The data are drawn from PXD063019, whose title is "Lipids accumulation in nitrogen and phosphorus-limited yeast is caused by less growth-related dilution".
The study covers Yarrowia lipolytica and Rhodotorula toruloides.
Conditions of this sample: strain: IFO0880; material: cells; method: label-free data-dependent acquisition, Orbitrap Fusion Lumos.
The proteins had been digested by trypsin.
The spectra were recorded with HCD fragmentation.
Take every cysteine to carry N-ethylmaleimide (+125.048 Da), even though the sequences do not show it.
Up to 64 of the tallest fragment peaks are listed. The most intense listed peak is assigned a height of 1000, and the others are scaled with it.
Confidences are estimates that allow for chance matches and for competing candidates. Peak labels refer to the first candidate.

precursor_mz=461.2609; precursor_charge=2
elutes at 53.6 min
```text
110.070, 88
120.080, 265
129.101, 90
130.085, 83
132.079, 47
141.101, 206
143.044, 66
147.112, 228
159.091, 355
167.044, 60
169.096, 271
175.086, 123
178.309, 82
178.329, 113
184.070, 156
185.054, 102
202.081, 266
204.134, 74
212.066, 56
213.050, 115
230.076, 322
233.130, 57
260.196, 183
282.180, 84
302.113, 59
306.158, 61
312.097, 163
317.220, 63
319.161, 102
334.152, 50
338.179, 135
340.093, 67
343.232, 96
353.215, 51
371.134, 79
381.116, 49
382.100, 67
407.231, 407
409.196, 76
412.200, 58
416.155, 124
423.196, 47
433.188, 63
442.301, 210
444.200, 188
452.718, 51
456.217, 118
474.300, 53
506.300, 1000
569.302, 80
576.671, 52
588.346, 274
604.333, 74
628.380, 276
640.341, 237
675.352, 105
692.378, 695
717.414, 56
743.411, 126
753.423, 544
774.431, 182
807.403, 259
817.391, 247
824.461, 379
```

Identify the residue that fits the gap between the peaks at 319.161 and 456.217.
The gap equals 137.056 and corresponds to histidine (H), which has a residue mass of 137.059.

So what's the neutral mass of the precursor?
From (m/z − 1.00728) × 2 we get 920.507 Da.

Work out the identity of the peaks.
753.42: y7, 824.46: y8, 169.10: b2, 640.34: y6, 147.11: y1, 141.10: a2, 456.22: y4, 319.16: y3, 129.10: y1-H2O, 110.07: H immonium, 282.18: b3, 130.09: y1-NH3, 569.30: y5, 353.22: b4, 423.20: int. IHGD

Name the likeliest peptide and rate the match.
PALAIHGDK
Confidence in the match: 99%
Also possible: -

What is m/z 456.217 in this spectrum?
m/z: 456.217 | Ion: y4 | Description: the last 4 residues (HGDK), charge 1+